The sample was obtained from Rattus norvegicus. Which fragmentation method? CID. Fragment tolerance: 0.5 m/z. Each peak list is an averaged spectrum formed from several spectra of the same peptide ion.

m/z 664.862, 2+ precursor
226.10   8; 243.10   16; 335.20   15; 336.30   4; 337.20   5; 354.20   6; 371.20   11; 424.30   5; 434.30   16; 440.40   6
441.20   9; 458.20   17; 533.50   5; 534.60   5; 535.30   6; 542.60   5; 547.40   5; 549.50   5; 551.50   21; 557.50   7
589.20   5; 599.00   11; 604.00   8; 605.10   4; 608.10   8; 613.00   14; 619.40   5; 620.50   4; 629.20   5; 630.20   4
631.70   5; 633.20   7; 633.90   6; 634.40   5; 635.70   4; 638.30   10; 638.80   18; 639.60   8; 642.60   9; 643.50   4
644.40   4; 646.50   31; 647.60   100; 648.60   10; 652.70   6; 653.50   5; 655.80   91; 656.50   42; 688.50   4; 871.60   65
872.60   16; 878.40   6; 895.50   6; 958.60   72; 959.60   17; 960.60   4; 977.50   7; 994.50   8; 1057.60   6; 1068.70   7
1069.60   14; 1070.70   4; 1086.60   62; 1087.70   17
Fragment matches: 335.20 y3, 434.30 y4, 547.40 y5, 871.60 y8, 958.60 y9, 1086.60 y10, 243.10 b2, 371.20 b3, 458.20 b4, 895.50 b8, 994.50 b9, 644.40 y6-NH3, 1068.70 y10-H2O, 1069.60 y10-NH3, 599.00 y11-H2O++, 226.10 b2-NH3, 354.20 b3-NH3, 441.20 b4-NH3, 878.40 b8-NH3, 977.50 b9-NH3, 655.80 precursor-H2O++, 872.60 y8 13C, 959.60 y9 13C, 1070.70 y10-NH3 13C, 1087.70 y10 13C
Proposed sequence: NQQSPINIVTSK - 99%
Mods: none; Elemental formula: C56H97N17O20; Explained intensity: 55%; Backbone bonds with an ion: 6 of 11; Protein: Carbonic anhydrase 4 (Ca4, P48284); Species: Rattus norvegicus; Stretches of unproven order: N1-Q2, P5-N7, T10-K12